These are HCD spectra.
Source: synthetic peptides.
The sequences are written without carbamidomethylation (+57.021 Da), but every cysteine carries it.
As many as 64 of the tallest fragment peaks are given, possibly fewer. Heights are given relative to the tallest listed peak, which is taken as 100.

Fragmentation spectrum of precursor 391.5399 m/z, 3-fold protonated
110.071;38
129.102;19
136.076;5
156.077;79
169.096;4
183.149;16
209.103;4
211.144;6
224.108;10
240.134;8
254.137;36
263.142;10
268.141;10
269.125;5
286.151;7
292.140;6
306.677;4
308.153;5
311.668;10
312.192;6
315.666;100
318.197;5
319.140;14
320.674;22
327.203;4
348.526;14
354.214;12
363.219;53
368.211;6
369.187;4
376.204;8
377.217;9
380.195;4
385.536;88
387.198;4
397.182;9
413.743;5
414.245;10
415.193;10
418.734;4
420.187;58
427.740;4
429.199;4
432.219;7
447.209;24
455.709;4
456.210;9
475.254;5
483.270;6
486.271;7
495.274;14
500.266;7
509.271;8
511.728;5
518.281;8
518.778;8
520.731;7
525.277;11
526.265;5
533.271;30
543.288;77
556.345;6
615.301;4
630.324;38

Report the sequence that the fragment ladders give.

At charge 3+, a precursor m/z of 391.5399 gives a neutral mass of 1171.598 Da.

Here is the y series, read from the C-terminus and starting from water plus a proton (19.018):
y1 156.077: +137.059 = H
y2 319.140: +163.063 = Y
y3 420.187: +101.047 = T
y4 533.271: +113.084 = L/I
y5 630.324: +97.053 = P
Taking the last y ion from MH+ leaves 542.28 = unidentified residues

b series, N-terminal residue first, counted from a proton (1.007):
b2 286.151: +285.144 = tentatively E + R, or V + W, order unknown
b3 415.193: +129.042 = E
b4 543.288: +128.095 = K

The steps fix <285.144>EKPLTYH, where a mass stands for residues that they leave open. Any L could be I.

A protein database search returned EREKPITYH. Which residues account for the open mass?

ER weighs 285.144, for the gap of 285.144.
The whole peptide comes to 1171.599 Da, against 1171.598 measured.

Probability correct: 99%
Ions assigned: 110.071 [H immonium], 136.076 [Y immonium], 156.077 [y1], 183.149 [internal PI-28], 211.144 [internal PI], 263.142 [b4-18^2], 268.141 [b2-18], 269.125 [b2-17], 286.151 [b2], 311.668 [b5-18^2], 312.192 [internal PIT], 315.666 [y5^2], 319.140 [y2], 320.674 [b5^2], 348.526 [y8^3], 368.211 [b6-18^2], 377.217 [b6^2], 385.536 [parent-18^3], 387.198 [a3], 397.182 [b3-18], 414.245 [internal REK], 415.193 [b3], 418.734 [b7-18^2], 420.187 [y3], 427.740 [b7^2], 475.254 [internal PITY], 500.266 [b8-18^2], 509.271 [b8^2], 525.277 [b4-18], 526.265 [b4-17], 533.271 [y4], 543.288 [b4], 630.324 [y5]